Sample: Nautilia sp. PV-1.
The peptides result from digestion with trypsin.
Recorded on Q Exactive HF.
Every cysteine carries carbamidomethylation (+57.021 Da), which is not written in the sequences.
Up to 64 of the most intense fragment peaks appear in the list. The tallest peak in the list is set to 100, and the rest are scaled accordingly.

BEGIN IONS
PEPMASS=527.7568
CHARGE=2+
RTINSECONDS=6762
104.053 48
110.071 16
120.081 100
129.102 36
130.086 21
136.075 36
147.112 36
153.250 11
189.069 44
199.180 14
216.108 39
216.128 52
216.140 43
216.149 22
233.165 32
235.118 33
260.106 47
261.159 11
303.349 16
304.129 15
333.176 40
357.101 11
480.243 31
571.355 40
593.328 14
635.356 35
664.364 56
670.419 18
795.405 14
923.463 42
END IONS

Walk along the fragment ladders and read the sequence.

The precursor's neutral mass is 1053.499 Da, given m/z 527.7568 and charge 2+.

Series: y; read from: C-terminus; start: water plus a proton (19.018):
y1 147.112: +128.094 = K
y 333.176: +186.064 = possibly W, or A + D, or E + G
y 480.243: +147.067 = F
y 593.328: +113.085 = L/I
y 664.364: +71.036 = A
y 795.405: +131.041 = M
y 923.463: +128.058 = possibly Q, or A + G
Taking the last y ion from MH+ leaves 131.04 = M

b series read N-terminus first; origin at a proton (1.007):
b2 189.069: +188.062 = possibly G + M, or S + T
b3 260.106: +71.037 = A

Between the cleavages of b 189.069 and y 923.463, by the precursor mass: 57.02 = G

These singly charged ions give only part of the sequence: MGAMALF{186.064}K. L = Leu or Ile.

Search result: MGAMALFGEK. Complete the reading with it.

186.064 = GE (calculated 186.064)
Calculated mass 1053.499 Da; observed 1053.499 Da.

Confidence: 0.99
Peaks accounted for:
| m/z | ion |
|---|---|
| 120.081 | immonium F |
| 664.364 | y6+ |
| 104.053 | immonium M |
| 260.106 | b3+ |
| 189.069 | b2+ |
| 923.463 | y9+ |
| 333.176 | y3+ |
| 129.102 | y1-H2O+ |
| 147.112 | y1+ |
| 233.165 | internal-LF-CO |
| 480.243 | y4+ |
| 130.086 | y1-NH3+ |
| 795.405 | y7+ |
| 593.328 | y5+ |
| 261.159 | internal-LF |